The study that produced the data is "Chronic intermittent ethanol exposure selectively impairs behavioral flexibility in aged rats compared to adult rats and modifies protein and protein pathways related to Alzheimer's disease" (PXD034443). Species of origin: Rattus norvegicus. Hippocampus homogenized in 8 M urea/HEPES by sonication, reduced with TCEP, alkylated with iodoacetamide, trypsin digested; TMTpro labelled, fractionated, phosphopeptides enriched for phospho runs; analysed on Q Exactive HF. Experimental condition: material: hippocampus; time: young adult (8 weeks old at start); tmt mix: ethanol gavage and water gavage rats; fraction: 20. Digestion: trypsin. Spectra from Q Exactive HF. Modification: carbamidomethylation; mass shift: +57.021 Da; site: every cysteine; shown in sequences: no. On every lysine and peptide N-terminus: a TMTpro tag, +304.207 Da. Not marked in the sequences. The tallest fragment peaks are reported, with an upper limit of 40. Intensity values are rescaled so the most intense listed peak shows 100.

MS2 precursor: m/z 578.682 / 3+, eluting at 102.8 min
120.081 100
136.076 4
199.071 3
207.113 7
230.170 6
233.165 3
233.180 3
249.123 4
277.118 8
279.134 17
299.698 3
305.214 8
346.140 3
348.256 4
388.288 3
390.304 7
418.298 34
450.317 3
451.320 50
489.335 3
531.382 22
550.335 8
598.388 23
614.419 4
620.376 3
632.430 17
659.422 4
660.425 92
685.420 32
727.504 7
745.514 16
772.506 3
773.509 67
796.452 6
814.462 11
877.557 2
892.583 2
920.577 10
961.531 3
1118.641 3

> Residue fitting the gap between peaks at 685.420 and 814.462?
A gap of 129.042 fits glutamate (E), residue mass 129.043.

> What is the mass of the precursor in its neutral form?
1733.024 Da, from (m/z − 1.00728) × 3.

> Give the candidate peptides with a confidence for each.
LIELFESFK (prob. 99%)

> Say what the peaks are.
120.081 [immonium F] | 249.123 [internal FE-CO] | 277.118 [internal FE] | 299.698 [y2++] | 305.214 [tag ion] | 390.304 [a1] | 418.298 [b1] | 451.320 [y1] | 531.382 [b2] | 598.388 [y2] | 632.430 [a3] | 660.425 [b3] | 685.420 [y3] | 745.514 [a4] | 773.509 [b4] | 796.452 [y4-H2O] | 814.462 [y4] | 892.583 [a5] | 920.577 [b5] | 961.531 [y5] | 1118.641 [b7-H2O]